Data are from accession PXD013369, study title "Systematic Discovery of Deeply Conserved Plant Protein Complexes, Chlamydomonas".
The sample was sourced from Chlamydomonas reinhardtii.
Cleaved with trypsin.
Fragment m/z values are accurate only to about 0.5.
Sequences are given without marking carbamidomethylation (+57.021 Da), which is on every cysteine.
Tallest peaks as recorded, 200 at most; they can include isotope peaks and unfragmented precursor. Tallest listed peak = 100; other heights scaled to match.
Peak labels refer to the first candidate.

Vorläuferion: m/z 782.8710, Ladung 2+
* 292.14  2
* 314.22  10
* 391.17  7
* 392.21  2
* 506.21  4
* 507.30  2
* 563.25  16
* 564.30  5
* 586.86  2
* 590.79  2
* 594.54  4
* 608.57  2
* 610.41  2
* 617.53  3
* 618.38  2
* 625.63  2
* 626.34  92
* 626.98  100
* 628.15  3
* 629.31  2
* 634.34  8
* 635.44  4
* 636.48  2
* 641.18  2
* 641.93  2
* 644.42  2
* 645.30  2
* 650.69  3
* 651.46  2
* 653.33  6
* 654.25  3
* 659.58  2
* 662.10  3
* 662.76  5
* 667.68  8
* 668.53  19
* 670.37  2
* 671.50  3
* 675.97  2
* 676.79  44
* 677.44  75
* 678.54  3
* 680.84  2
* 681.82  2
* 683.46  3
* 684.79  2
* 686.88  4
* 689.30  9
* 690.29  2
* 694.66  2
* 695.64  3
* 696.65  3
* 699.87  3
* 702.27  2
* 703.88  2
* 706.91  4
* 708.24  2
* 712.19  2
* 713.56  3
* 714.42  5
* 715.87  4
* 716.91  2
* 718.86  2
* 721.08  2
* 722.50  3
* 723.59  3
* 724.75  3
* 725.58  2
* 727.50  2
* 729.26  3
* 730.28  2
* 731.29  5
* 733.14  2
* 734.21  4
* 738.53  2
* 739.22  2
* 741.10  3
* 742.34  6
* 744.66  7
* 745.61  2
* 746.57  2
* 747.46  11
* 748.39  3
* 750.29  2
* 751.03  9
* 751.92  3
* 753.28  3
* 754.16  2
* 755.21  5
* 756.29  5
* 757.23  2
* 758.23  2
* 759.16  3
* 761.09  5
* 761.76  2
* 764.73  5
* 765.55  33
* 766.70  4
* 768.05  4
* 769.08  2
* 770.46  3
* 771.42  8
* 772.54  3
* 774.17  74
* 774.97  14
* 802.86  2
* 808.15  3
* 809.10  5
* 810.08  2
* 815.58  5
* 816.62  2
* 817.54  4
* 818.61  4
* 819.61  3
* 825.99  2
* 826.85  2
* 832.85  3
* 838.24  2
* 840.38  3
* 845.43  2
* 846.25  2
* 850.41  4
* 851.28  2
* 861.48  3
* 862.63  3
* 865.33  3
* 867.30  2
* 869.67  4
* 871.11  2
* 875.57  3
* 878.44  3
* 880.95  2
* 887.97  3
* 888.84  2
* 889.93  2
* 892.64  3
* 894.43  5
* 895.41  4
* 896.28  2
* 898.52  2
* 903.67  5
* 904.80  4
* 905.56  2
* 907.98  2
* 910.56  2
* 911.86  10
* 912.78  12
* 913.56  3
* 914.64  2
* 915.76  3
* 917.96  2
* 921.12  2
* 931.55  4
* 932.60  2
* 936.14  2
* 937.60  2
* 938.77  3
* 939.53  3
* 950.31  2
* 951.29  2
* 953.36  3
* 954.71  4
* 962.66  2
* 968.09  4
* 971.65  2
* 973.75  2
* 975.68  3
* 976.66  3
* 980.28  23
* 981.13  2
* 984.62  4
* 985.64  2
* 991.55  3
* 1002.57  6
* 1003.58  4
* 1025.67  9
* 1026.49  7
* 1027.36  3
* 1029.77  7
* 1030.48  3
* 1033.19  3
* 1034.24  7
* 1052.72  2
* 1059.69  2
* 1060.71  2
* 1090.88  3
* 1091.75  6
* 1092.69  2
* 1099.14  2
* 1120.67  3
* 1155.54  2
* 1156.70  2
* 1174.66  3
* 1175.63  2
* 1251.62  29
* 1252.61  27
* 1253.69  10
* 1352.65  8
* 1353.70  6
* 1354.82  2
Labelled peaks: 391.17 [y(3) +SER], 506.21 [y(4) +D], 563.25 [y(5) +G], 634.34 [y(6) +A], 747.46 [y(7) +L], 894.43 [y(8) +M[+15.9949]], 1025.67 [y(9) +M], 1251.62 [y(11) +PE], 626.34 [y(11) 2+], 1352.65 [y(12) +T], 676.79 [y(12) 2+], 314.22 [b(3) +VLT], 671.50 [b(6) +PEM], 931.55 [b(8) +M[+15.9949]L], 1002.57 [b(9) +A], 1174.66 [b(11) +GD], 774.17 [precursor-H2O 2+], 392.21 [y(3) 13C], 564.30 [y(5) 13C], 635.44 [y(6) 13C], 748.39 [y(7) 13C], 895.41 [y(8) 13C], 932.60 [b(8) 13C], 1003.58 [b(9) 13C], 1026.49 [y(9) 13C], 1175.63 [b(11) 13C], 1252.61 [y(11) 13C], 1353.70 [y(12) 13C]
Ranking:
1) VLTPEMM[+15.9949]LAGDSER (prob. 0.90)
2) VLTPEM[+15.9949]MLAGDSER (prob. 0.05)
Positional isomers that this scan does not fully resolve.
Modifications: oxidation on M7
Calculated mass: 1563.7273 Da
Mass error: +0.1 ppm
Share of listed intensity explained: 34%
Cleavages seen: 9 of 13
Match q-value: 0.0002
Source protein: Uncharacterized protein (CHLRE_11g477850v5, A0A2K3D8G2)
Position in protein: 473-486
Observed mass: 1563.727 Da